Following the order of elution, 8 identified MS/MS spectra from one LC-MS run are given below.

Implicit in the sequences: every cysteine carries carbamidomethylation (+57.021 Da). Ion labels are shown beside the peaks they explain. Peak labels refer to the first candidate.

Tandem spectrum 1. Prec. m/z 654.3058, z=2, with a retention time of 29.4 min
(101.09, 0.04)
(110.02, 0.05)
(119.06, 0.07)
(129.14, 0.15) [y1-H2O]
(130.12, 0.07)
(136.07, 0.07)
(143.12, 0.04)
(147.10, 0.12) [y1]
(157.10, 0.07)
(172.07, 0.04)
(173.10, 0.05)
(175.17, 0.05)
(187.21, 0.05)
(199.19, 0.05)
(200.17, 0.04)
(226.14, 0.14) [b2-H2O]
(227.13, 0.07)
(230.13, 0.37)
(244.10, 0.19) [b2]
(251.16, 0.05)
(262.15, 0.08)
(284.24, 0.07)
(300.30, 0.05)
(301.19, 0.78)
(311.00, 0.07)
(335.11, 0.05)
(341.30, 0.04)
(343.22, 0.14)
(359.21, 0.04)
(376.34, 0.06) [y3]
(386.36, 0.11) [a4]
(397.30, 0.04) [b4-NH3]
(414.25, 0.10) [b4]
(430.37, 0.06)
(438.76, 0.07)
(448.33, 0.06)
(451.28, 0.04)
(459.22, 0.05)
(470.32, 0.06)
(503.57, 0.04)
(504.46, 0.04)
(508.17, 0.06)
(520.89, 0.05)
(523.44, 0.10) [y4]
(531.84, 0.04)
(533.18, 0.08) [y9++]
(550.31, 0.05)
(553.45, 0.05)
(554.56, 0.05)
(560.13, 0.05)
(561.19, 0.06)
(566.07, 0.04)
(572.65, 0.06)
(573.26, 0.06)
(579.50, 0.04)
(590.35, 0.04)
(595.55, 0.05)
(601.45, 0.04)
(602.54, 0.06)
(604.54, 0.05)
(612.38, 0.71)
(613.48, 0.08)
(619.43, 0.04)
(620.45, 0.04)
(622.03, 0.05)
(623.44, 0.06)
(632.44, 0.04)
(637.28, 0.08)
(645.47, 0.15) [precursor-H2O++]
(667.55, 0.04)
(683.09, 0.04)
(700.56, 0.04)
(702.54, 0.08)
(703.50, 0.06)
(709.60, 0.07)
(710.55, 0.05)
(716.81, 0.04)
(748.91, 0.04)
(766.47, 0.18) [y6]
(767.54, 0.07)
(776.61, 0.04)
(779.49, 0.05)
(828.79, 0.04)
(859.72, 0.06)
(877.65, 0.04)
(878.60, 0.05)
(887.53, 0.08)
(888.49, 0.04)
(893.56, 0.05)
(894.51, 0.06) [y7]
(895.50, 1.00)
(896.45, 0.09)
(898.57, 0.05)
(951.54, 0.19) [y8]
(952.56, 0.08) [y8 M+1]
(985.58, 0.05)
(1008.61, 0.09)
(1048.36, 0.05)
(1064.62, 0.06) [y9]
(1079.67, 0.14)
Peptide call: ENLGQGWM[+15.9949]TQK
Certainty: 0.95
Modifications: oxidation on M8
Monoisotopic mass: 1306.5976 Da
Intensity explained: 20%
Bond coverage: 7 of 10
Observed mass: 1306.597 Da
Order taken from the database: E1-N2, G6-W7, T9-Q10

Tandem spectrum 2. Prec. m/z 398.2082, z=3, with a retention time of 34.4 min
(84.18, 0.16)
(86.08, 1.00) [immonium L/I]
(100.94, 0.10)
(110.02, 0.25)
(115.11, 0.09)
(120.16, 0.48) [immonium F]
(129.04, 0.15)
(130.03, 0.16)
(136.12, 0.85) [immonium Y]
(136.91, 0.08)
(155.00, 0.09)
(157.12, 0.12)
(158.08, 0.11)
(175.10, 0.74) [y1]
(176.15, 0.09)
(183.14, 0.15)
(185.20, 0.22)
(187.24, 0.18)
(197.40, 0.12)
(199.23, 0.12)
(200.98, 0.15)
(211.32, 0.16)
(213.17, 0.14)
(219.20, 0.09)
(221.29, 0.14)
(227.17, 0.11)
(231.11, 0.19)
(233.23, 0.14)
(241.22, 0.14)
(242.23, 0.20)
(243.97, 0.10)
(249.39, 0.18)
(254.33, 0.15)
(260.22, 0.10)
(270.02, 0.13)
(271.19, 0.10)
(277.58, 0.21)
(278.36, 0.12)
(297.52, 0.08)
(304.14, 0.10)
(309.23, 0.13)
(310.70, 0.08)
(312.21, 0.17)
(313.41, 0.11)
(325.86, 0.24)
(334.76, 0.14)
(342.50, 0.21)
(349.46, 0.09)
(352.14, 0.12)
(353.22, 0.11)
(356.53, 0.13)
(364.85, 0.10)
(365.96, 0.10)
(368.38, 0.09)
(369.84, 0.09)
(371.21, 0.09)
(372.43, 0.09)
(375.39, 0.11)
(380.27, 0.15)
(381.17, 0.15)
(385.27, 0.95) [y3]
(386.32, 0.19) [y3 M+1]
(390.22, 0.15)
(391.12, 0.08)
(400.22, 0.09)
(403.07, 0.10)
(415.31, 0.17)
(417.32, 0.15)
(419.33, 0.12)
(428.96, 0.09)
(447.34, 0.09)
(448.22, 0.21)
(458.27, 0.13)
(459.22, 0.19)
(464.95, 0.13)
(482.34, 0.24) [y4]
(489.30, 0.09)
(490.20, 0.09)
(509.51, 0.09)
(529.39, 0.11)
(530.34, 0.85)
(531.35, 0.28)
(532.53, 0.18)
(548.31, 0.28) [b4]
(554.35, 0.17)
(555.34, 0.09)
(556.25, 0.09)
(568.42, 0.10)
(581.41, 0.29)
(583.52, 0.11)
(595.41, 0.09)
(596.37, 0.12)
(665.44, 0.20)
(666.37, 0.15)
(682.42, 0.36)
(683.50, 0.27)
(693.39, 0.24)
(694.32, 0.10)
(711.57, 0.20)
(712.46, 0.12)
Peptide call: EFRDYPPLR
Certainty: 0.90
Modifications: none
Monoisotopic mass: 1191.6037 Da
Intensity explained: 26%
Bond coverage: 4 of 8
Observed mass: 1191.603 Da
Order taken from the database: E1-D4, P7-L8

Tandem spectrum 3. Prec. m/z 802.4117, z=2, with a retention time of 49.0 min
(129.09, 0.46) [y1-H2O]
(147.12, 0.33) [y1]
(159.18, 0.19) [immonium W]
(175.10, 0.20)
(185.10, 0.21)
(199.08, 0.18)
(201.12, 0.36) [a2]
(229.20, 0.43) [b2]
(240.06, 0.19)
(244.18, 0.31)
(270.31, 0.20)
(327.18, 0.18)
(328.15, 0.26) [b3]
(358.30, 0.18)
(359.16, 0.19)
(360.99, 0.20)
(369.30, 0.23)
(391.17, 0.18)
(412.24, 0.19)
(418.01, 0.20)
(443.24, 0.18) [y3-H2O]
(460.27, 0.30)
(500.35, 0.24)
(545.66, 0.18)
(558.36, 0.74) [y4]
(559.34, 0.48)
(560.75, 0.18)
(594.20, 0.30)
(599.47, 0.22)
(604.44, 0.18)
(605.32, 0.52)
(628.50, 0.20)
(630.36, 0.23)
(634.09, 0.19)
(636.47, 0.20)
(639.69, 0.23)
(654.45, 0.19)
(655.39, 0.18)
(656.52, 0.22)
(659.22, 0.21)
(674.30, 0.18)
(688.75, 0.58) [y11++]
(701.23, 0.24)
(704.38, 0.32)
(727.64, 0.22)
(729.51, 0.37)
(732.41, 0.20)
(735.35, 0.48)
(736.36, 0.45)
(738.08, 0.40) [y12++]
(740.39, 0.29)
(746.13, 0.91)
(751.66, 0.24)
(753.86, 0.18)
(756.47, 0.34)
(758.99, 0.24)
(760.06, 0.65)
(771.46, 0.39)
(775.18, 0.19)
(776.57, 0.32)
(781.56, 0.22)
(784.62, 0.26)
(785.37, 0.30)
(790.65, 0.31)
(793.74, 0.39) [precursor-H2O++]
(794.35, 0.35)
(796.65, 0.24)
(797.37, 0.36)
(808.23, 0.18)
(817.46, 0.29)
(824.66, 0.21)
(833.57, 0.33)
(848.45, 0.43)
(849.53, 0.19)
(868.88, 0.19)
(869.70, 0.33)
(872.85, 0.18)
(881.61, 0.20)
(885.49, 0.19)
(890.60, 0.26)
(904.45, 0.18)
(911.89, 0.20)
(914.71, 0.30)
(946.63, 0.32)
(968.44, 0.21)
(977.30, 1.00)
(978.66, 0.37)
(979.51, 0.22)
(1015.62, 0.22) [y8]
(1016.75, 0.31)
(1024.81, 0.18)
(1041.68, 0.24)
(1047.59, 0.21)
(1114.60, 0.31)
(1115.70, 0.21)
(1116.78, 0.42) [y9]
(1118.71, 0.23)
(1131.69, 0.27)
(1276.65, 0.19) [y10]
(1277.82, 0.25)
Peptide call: EVVCTENLTPWKK
Certainty: 0.90
Modifications: only the fixed ones
Monoisotopic mass: 1602.8076 Da
Intensity explained: 18%
Bond coverage: 7 of 12
Observed mass: 1602.809 Da
Order taken from the database: E6-T9, P10-K12

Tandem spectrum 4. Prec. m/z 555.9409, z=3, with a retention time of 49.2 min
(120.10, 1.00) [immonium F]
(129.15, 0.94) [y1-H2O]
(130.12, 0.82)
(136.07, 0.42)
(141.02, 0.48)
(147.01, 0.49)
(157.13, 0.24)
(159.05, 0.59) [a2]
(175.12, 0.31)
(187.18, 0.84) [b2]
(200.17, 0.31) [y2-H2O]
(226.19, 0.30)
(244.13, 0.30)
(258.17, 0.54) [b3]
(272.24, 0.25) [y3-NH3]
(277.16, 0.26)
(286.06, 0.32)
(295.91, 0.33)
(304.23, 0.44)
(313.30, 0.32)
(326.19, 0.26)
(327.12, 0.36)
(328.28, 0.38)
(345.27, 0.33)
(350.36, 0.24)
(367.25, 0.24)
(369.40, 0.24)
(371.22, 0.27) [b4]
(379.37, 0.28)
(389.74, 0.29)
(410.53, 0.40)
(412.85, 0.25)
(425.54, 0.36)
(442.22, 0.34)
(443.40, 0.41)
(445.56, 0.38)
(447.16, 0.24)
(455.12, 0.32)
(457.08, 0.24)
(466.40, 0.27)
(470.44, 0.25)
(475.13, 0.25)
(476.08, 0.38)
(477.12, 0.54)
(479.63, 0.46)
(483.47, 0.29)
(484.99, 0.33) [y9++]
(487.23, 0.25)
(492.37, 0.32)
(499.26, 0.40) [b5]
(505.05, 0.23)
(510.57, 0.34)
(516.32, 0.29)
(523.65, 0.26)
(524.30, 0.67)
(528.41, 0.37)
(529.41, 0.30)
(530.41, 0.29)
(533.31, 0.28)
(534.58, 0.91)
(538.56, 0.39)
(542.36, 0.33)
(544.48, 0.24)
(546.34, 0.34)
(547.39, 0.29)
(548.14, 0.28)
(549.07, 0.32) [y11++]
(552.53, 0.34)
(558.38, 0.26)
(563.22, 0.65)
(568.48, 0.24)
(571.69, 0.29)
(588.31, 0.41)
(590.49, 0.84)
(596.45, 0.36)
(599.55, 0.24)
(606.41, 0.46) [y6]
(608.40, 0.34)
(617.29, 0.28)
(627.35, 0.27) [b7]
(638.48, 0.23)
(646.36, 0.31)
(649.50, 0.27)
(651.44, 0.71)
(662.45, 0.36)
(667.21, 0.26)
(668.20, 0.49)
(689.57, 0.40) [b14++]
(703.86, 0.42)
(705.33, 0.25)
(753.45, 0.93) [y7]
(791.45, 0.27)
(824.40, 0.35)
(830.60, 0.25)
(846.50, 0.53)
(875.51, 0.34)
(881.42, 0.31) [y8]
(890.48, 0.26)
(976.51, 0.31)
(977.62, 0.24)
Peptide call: ADALQAGASQFETSAAK
Certainty: 0.99
Modifications: none
Monoisotopic mass: 1664.8006 Da
Intensity explained: 22%
Bond coverage: 11 of 16
Observed mass: 1664.801 Da
Order taken from the database: A1-D2, E12-S14, A15-K17

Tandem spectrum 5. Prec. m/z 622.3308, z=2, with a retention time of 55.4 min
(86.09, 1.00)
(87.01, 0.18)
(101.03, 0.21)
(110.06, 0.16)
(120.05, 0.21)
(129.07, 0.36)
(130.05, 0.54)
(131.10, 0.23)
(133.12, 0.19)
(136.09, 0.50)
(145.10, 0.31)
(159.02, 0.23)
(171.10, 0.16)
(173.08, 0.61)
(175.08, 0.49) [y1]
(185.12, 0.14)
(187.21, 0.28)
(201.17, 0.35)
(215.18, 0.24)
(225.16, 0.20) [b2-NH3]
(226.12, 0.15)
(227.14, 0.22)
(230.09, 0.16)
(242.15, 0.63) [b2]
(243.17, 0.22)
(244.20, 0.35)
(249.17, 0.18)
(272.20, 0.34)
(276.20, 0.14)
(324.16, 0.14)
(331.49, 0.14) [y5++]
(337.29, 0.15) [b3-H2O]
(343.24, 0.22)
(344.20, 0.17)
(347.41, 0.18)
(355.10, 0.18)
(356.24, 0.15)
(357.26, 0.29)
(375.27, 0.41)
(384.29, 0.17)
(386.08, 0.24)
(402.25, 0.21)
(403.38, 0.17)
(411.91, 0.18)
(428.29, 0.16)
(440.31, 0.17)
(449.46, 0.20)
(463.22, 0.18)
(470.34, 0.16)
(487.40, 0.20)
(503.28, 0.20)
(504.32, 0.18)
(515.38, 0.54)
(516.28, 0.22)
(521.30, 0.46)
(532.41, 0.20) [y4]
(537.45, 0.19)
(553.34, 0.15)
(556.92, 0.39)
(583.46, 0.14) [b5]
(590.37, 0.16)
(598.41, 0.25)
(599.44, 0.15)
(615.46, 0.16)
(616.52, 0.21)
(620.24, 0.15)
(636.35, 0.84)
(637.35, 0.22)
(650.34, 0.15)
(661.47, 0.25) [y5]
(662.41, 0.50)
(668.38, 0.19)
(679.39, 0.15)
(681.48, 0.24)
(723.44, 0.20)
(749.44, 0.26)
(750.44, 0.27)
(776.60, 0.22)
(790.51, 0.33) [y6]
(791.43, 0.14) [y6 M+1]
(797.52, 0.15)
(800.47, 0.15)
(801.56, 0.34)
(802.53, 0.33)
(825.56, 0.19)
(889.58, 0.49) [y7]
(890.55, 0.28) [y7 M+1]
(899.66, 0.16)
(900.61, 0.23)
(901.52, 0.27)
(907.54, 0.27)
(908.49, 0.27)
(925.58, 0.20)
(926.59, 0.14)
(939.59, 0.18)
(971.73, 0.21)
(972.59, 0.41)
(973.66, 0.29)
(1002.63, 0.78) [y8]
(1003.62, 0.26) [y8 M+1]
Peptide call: IQLVEEELDR
Certainty: 0.90
Modifications: none
Monoisotopic mass: 1242.6456 Da
Intensity explained: 17%
Bond coverage: 6 of 9
Observed mass: 1242.647 Da
Order taken from the database: I1-Q2, E7-D9

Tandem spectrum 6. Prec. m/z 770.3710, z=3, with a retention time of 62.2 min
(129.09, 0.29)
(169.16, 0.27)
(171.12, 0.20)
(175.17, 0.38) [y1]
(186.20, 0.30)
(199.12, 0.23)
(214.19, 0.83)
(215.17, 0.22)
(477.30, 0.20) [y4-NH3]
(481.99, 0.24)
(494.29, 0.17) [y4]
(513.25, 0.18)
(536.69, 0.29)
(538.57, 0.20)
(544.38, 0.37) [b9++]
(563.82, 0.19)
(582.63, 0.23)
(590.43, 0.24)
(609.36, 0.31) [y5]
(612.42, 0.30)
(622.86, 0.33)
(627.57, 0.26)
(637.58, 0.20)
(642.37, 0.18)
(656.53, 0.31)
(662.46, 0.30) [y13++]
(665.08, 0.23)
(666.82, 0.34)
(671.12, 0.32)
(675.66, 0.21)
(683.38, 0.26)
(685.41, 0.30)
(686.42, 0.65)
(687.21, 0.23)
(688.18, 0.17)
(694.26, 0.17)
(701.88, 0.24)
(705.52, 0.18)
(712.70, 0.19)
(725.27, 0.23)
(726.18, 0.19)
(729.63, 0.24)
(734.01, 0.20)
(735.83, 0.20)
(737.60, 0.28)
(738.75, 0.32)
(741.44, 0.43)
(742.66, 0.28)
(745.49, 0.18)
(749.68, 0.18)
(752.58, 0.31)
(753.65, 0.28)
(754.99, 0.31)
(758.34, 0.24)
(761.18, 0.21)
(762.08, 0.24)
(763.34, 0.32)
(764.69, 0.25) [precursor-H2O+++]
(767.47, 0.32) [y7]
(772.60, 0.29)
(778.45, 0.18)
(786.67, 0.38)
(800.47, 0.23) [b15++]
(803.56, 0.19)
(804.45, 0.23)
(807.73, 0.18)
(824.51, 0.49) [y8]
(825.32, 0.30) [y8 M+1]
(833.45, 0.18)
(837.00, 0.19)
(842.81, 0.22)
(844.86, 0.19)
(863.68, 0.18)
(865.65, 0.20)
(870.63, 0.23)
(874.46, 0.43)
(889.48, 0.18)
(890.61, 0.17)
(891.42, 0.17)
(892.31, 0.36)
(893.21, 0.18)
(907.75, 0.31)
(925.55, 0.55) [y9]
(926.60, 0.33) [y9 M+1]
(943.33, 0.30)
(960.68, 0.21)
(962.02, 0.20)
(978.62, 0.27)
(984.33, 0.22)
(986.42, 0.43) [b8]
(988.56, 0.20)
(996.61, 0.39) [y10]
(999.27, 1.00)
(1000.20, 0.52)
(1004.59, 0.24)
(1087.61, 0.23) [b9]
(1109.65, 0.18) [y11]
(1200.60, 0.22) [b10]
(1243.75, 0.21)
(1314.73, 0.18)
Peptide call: VVCFNHDNTLLATGGTDGYVR
Certainty: 0.99
Modifications: only the fixed ones
Monoisotopic mass: 2308.0906 Da
Intensity explained: 21%
Bond coverage: 11 of 20
Observed mass: 2308.091 Da
Order taken from the database: V1-N8, G18-V20

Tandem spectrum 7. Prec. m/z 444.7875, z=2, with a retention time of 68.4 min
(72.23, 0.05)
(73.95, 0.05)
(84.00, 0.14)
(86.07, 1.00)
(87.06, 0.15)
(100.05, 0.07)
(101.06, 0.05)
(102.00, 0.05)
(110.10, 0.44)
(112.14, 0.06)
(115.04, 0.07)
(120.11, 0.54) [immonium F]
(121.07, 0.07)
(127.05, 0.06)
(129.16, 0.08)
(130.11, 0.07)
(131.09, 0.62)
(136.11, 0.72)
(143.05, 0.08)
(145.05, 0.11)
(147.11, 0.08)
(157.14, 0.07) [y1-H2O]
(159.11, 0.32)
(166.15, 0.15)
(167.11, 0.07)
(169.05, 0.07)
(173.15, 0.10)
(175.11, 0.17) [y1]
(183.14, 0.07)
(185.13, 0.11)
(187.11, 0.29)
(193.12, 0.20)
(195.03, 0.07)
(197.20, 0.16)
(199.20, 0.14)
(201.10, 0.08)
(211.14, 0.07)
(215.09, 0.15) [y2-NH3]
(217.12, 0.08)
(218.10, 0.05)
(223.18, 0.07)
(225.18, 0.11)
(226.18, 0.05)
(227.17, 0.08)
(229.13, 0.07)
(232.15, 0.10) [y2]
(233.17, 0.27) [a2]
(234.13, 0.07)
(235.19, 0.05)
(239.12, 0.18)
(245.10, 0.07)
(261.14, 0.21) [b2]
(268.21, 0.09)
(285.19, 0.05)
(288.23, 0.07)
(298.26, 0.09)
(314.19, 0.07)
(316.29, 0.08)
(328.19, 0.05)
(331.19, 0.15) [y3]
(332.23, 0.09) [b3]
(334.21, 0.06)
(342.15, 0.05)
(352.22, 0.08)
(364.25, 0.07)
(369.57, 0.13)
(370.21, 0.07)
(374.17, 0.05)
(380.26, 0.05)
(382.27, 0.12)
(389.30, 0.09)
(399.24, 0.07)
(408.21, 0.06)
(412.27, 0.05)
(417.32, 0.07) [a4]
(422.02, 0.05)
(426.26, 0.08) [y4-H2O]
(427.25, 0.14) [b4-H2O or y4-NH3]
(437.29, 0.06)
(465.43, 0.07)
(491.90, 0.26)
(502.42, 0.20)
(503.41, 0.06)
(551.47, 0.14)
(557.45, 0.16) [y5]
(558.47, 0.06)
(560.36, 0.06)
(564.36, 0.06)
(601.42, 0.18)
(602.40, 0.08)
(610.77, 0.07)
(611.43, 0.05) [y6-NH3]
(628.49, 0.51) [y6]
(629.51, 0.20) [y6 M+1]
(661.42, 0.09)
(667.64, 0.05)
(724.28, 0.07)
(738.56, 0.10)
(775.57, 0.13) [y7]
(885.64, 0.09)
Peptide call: LFAIIVGR
Certainty: 0.90
Modifications: none
Monoisotopic mass: 887.5593 Da
Intensity explained: 23%
Bond coverage: 6 of 7
Observed mass: 887.560 Da
Order taken from the database: none

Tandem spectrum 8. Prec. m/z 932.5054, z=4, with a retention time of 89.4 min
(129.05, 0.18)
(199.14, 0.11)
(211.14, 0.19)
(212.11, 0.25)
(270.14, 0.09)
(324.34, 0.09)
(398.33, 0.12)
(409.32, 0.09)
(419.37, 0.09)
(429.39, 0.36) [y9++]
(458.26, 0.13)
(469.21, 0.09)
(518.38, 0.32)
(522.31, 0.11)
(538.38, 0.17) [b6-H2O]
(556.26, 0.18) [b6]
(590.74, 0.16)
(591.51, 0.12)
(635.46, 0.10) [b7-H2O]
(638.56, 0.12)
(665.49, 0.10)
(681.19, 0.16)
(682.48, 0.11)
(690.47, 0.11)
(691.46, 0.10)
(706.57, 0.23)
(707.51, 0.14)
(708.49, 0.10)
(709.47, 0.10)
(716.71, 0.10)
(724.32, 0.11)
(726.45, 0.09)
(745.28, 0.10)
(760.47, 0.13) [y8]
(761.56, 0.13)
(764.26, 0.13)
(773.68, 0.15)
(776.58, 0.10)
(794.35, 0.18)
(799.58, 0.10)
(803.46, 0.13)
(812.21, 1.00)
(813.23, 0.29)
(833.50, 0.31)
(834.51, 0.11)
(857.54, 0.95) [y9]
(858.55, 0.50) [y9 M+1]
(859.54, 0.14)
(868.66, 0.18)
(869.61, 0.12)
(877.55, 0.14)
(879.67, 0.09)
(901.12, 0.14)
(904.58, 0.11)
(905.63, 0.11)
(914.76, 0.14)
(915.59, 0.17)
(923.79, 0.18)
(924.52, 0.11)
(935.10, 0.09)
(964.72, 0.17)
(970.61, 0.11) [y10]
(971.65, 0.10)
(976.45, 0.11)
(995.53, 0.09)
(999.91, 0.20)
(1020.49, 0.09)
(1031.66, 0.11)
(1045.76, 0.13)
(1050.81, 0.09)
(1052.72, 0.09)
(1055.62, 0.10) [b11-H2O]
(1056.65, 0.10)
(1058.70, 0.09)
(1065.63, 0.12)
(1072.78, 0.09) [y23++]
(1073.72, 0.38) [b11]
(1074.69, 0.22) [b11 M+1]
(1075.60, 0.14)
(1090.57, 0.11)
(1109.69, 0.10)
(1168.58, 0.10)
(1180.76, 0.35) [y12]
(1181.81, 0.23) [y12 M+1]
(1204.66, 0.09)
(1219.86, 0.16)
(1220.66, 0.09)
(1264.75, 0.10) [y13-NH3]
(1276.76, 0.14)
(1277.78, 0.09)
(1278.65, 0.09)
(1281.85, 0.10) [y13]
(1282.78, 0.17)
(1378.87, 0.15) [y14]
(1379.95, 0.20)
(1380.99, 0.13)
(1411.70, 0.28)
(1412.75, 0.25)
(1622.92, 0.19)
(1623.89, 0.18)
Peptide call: ASPATQPPPLLPPSATGPDATVGGPAPTPLLPPSATASVK
Certainty: 0.90
Modifications: none
Monoisotopic mass: 3725.9880 Da
Intensity explained: 26%
Bond coverage: 9 of 39
Observed mass: 3725.992 Da
Order taken from the database: A1-Q6, P7-L11, P12-G17, P18-A26, P29-L30, P33-K40

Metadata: The proteins had been digested by trypsin. The instrument in this experiment was Orbitrap Eclipse. Low-resolution MS/MS; allow 0.5 m/z on fragment masses.